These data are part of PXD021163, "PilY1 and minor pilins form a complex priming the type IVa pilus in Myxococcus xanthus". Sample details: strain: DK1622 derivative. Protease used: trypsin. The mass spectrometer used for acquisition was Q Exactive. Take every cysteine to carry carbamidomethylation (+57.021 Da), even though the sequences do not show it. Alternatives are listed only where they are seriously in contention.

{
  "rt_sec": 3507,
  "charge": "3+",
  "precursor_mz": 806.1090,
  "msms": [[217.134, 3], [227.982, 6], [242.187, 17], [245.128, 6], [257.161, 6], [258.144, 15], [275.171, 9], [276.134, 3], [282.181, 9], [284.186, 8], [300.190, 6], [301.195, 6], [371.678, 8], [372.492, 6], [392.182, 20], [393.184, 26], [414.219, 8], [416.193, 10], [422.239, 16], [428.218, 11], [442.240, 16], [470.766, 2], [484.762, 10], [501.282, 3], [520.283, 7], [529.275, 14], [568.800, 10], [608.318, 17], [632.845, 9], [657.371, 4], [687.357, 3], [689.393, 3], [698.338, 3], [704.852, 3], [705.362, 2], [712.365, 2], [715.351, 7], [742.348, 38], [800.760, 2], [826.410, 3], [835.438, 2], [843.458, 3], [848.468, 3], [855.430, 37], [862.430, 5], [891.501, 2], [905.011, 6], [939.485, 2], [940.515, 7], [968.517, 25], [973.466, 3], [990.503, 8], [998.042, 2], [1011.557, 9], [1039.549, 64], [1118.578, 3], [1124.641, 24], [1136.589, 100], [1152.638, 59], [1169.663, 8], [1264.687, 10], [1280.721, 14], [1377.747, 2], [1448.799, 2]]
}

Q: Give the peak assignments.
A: int(LK) 242.187 | y2-H2O 257.161 | y2-NH3 258.144 | y2 275.171 | int(FQ) 276.134 | b7++ 371.678 | int(PGFN) 416.193 | y3 422.239 | b8++ 428.218 | b4 442.240 | b9++ 484.762 | b10++ 520.283 | int(PGFNI) 529.275 | y9++ 568.800 | y4 608.318 | y10++ 632.845 | b13++ 689.393 | int(PGFNIW) 715.351 | b7 742.348 | y6 835.438 | b16++ 848.468 | b8 855.430 | b17++ 905.011 | a9 940.515 | b9 968.517 | b18++ 998.042 | a10 1011.557 | b10 1039.549 | a11 1124.641 | y9 1136.589 | b11 1152.638 | y10 1264.687 | b12 1280.721 | y12 1448.799

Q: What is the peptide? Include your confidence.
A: ARVDGQDLLALKPGFNIWFQK (prob. 99%)